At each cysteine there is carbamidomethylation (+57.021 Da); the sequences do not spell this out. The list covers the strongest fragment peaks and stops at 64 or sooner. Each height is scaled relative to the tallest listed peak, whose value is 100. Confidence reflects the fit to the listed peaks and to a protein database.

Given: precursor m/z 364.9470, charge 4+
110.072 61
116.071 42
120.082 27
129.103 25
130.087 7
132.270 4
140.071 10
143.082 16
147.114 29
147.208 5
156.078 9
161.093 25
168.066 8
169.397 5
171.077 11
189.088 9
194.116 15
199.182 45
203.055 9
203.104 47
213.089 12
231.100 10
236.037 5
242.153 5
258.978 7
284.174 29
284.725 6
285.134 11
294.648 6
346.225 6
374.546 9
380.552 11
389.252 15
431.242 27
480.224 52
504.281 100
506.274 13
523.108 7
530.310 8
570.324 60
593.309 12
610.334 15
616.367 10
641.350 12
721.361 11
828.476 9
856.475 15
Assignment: STEPDRLQVFHK (high, 99%)
Molecular formula: C64H101N19O20
Calculated mass: 1455.7470 Da
Mass error: +8.1 ppm
Share of listed intensity explained: 40%
Bond coverage: 6 of 11
Neutral mass: 1455.759 Da
Order not fixed by the main ion series: S1-T2, P4-Q8
Labelled peaks: H immonium = 110.072, F immonium = 120.082, y1-H2O = 129.103, y1-NH3 = 130.087, y1 = 147.114, a2 = 161.093, b2-H2O = 171.077, b2 = 189.088, y2 = 284.174, y9 3+ = 380.552, y3 = 431.242, y4 = 530.310, y9 2+ = 570.324, internal PDRLQ = 610.334, y5-NH3 = 641.350

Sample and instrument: Taxon: Homo sapiens. Digestion: trypsin. Ions fragmented via HCD.